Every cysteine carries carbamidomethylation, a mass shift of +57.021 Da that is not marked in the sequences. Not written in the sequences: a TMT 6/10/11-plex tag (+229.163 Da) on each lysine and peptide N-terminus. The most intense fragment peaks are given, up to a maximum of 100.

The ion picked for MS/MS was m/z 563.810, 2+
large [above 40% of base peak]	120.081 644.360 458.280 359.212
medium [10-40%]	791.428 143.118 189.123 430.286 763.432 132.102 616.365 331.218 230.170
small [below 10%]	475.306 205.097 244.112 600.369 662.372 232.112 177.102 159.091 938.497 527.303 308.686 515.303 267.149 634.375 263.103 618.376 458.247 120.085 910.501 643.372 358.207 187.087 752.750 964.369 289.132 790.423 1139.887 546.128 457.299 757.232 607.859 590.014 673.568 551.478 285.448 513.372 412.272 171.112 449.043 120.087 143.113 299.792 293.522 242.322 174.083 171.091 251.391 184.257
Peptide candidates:
- EVWFFGL | 0.95
Mods: only the fixed ones
Explained intensity: 81%
Bond coverage: 6 of 6
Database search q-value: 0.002
Precursor neutral mass: 1125.605 Da
Residues whose order the peaks leave open: none
Fragment matches: 120.081: immonium F; 132.102: y1; 159.091: immonium W; 171.112: y2-H2O; 177.102: int. FG-CO; 189.123: y2; 205.097: int. FG; 230.170: cleaved tag; 331.218: a1; 359.212: b1; 430.286: a2; 458.280: b2; 616.365: a3; 644.360: b3; 763.432: a4; 791.428: b4; 910.501: a5; 938.497: b5

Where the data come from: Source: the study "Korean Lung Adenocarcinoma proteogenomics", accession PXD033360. Organism: Homo sapiens. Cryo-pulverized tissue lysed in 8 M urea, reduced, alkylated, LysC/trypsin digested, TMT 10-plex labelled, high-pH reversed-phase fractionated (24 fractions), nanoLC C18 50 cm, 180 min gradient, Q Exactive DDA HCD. Conditions of this sample: material: lung tissue; clinical group: never-smoker lung adenocarcinoma without EGFR or ALK alteration; extract: tryptic peptides, high-pH reversed-phase fraction, global proteome; fraction: 16. Protein cleavage by trypsin. For these measurements the instrument was Q Exactive and fragmentation was done by HCD.